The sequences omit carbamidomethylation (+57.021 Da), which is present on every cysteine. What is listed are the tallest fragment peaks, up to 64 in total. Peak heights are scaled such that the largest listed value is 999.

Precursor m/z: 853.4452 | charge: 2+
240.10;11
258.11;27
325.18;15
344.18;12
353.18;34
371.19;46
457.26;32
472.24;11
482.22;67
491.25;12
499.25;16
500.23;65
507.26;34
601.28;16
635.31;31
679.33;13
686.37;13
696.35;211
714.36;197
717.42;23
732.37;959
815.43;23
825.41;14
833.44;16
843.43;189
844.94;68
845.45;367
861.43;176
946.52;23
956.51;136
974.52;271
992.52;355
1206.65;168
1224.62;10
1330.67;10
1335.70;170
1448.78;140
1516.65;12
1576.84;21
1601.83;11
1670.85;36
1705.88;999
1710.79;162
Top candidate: EQIEK[+86.0368]FIPQMTAGK
Conf.: 90%
Modified residues: hydroxyisobutyrylation on K5
Chemical formula: C76H124N18O24S
Calculated monoisotopic mass: 1704.8757 Da
Precursor error: +0.1 ppm
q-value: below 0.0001
Protein: Long-chain specific acyl-CoA dehydrogenase, mitochondrial (Acadl, P51174)
Organism: Mus musculus
Neutral mass: 1704.876 Da
Fragment matches:
240.10;11 = b(2)-H2O
258.11;27 = b(2)
325.18;15 = ?
344.18;12 = internal-EK[+86.0368]
353.18;34 = b(3)-H2O
371.19;46 = b(3)
457.26;32 = internal-IEK[+86.0368]
472.24;11 = a(4)
482.22;67 = b(4)-H2O
491.25;12 = internal-EK[+86.0368]F
499.25;16 = ?
500.23;65 = b(4)
507.26;34 = y(5)
601.28;16 = ?
635.31;31 = y(6)
679.33;13 = ?
686.37;13 = a(5)
696.35;211 = b(5)-H2O
714.36;197 = b(5)
717.42;23 = ?
732.37;959 = y(7)
815.43;23 = ?
825.41;14 = ?
833.44;16 = a(6)
843.43;189 = b(6)-H2O
844.94;68 = p-NH3^2+
845.45;367 = y(8)
861.43;176 = b(6)
946.52;23 = a(7)
956.51;136 = b(7)-H2O
974.52;271 = b(7)
992.52;355 = y(9)
1206.65;168 = y(10)
1224.62;10 = ?
1330.67;10 = b(10)
1335.70;170 = y(11)
1448.78;140 = y(12)
1516.65;12 = ?
1576.84;21 = y(13)
1601.83;11 = ?
1670.85;36 = ?
1705.88;999 = p
1710.79;162 = ?

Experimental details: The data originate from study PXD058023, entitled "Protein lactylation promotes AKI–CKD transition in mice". Material from Mus musculus was analysed. Sample conditions: material: kidney. The digesting enzyme was trypsin. Acquisition instrument: timsTOF Pro. Multiply charged fragments may be listed at their singly charged m/z, since the data were charge-deconvoluted.